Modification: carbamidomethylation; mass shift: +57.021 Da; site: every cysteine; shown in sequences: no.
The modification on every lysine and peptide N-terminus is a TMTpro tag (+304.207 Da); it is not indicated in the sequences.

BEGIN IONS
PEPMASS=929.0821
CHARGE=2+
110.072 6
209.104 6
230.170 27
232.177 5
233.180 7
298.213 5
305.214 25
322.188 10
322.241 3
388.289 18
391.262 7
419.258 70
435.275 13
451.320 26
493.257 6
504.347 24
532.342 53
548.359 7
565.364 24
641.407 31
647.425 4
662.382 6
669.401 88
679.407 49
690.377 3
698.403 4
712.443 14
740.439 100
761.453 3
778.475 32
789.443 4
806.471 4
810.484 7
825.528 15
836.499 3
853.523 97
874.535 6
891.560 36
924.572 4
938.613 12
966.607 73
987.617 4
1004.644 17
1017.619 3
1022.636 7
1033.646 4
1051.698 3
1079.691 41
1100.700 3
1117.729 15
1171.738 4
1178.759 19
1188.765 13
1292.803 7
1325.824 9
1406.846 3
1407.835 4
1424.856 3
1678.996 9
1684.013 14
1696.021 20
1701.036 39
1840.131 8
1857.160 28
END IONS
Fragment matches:
- y1, 451.320
- y2, 565.364
- y3, 679.407
- y4, 778.475
- y5, 891.560
- y6, 1004.644
- y7, 1117.729
- y8, 1188.765
- y9, 1325.824
- b1, 419.258
- b2, 532.342
- b3, 669.401
- b4, 740.439
- b5, 853.523
- b6, 966.607
- b7, 1079.691
- b8, 1178.759
- b9, 1292.803
- b10, 1406.846
- y3-NH3, 662.382
- y4-NH3, 761.453
- y5-NH3, 874.535
- y6-NH3, 987.617
- y7-NH3, 1100.700
- y8-NH3, 1171.738
- b5-NH3, 836.499
- a1, 391.262
- a2, 504.347
- a3, 641.407
- a4, 712.443
- a5, 825.528
- a6, 938.613
- a7, 1051.698
- p, 1857.160
- internal HA, 209.104
- internal ALI, 298.213
- internal LHA, 322.188
- internal LHAL, 435.275
- imm(H), 110.072
- whole tag, 305.214
Rank 1: NLHALILVNNK 0.99
Mods: only the fixed ones
Chemical formula: C72[13C]14H147N19[15N]4O21
Theoretical neutral mass: 1856.1493 Da
Precursor error: +0.2 ppm
Explained intensity: 82%
Cleavages seen: 10 of 10
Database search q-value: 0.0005
Organism: Homo sapiens
Measured neutral mass: 1856.150 Da
Order not fixed by the main ion series: none

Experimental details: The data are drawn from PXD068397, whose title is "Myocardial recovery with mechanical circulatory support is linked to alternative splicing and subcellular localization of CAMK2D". Origin (species): Homo sapiens. The proteins underwent trypsin digestion. Spectra from Q Exactive HF-X. Processing: isotope clusters collapsed and converted to charge 1; other peaks left as measured.